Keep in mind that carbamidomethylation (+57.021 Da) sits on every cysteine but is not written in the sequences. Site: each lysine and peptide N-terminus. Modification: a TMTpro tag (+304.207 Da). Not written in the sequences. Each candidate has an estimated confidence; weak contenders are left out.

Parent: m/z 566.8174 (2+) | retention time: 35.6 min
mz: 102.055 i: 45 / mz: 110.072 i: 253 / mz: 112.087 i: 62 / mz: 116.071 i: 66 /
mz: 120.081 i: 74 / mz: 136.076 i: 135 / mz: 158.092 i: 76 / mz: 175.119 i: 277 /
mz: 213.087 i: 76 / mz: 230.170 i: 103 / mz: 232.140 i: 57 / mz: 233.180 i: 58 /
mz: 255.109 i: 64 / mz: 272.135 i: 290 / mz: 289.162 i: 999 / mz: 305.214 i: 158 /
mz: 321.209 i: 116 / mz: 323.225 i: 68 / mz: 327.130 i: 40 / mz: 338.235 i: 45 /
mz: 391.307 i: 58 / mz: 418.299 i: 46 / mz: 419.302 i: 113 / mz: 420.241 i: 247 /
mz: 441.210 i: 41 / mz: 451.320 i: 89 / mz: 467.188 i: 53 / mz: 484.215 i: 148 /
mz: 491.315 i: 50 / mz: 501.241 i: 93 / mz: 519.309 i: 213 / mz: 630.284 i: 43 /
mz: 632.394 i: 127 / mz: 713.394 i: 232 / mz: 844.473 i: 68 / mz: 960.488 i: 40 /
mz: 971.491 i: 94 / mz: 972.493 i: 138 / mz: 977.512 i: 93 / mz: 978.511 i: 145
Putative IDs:
#1 DVLPN[Deamidated]NR [99%]
Theoretical neutral mass: 1131.6209 Da
Intensity explained: 61%
Backbone bonds with an ion: 5 of 6
Protein match: Tripeptidyl-peptidase 2 (TPP2, P29144)
Position in protein: 811-817
Organism: Homo sapiens
Measured neutral mass: 1131.620 Da
Order taken from the database: P4-N5
Fragment matches:
y(1): 175.12
y(2): 289.16
y(4): 501.24
y(6): 713.39
b(1): 420.24
b(2): 519.31
b(3): 632.39
b(5): 844.47
y(1)-NH3: 158.09
y(2)-NH3: 272.14
y(4)-NH3: 484.22
a(2): 491.32
int. PN[Deamidated]: 213.09
int. PN[Deamidated]N: 327.13
immonium R-NH3: 112.09
tag ion: 305.21

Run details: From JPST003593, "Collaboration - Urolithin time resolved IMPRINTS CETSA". Sample source (organism): Homo sapiens. Sample details: strain: HEK293; material: cells; fraction: 2. The proteins were cleaved with trypsin. Spectra from Q Exactive, fragmentation method HCD.